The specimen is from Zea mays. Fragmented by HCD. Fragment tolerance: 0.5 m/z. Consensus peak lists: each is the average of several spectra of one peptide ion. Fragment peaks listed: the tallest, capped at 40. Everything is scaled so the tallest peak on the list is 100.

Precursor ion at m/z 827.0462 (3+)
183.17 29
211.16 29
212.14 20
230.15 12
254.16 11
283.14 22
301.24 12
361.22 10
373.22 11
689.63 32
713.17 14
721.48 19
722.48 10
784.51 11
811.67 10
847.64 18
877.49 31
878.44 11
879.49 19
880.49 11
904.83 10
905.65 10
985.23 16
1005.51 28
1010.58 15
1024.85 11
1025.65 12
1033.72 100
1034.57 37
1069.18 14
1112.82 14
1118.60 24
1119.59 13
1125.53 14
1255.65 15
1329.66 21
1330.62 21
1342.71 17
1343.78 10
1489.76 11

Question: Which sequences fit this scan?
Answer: AAISAPC(cam)DGFFSHLQGVTC(cam)NNGR, near certain

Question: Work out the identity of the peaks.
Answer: 361.22 [y6^2+]; 689.63 [y18^3+]; 713.17 [y19^3+]; 721.48 [y6]; 722.48 [y6 isotope]; 847.64 [y15^2+]; 877.49 [y8]; 878.44 [y8 isotope]; 904.83 [y16^2+]; 985.23 [y17^2+]; 1005.51 [y9]; 1010.58 [b19^2+]; 1033.72 [y18^2+]; 1069.18 [y19^2+]; 1112.82 [y20^2+]; 1118.60 [y10]; 1255.65 [y11]; 1342.71 [y12]; 1343.78 [y12 isotope]; 1489.76 [y13]

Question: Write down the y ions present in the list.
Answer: y6, y8, y9, y10, y11, y12, y13, y15, y16, y17, y18, y19 and y20.